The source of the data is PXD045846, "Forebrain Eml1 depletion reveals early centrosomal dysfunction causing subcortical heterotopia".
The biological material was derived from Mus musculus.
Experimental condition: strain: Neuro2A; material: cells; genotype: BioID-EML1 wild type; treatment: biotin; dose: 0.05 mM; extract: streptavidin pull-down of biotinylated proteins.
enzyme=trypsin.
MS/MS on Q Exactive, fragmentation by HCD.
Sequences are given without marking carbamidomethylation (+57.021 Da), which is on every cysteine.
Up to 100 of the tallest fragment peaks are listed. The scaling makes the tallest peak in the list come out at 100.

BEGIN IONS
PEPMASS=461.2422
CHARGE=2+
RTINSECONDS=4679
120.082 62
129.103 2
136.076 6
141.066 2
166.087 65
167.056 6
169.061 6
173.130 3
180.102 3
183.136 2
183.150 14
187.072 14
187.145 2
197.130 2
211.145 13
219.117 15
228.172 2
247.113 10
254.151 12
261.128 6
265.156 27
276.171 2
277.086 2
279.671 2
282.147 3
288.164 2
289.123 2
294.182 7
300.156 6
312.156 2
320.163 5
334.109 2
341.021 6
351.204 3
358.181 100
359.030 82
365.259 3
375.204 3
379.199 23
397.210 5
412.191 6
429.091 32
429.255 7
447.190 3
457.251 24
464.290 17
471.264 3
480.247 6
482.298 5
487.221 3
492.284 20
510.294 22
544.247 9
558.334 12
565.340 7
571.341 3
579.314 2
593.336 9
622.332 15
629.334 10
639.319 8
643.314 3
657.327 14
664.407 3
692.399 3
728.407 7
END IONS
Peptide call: EGLPLM[Oxidation]VF
Chance of being right: 99%
PTMs: oxidation on M6; Molecular formula: C43H68N8O12S; Monoisotopic mass: 920.4677 Da; Precursor mass error: +2.3 ppm; Share of listed intensity explained: 59%; Bond coverage: 6 of 7; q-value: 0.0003; Taxon: Mus musculus; Measured neutral mass: 920.470 Da; Cleavage: one end was not made by the enzyme
Marked peaks: 120.082 (F immonium), 166.087 (y1), 169.061 (b2-18), 187.072 (b2), 265.156 (y2), 282.147 (b3-18), 300.156 (b3), 358.181 (int. PLM[Oxidation]), 379.199 (b4-18), 397.210 (b4), 412.191 (y3), 457.251 (int. PLM[Oxidation]V), 471.264 (int. LPLM[Oxidation]), 482.298 (a5), 492.284 (b5-18), 510.294 (b5), 558.334 (y5-64), 593.336 (b6-64), 622.332 (y5), 629.334 (a6), 639.319 (b6-18), 657.327 (b6), 692.399 (b7-64)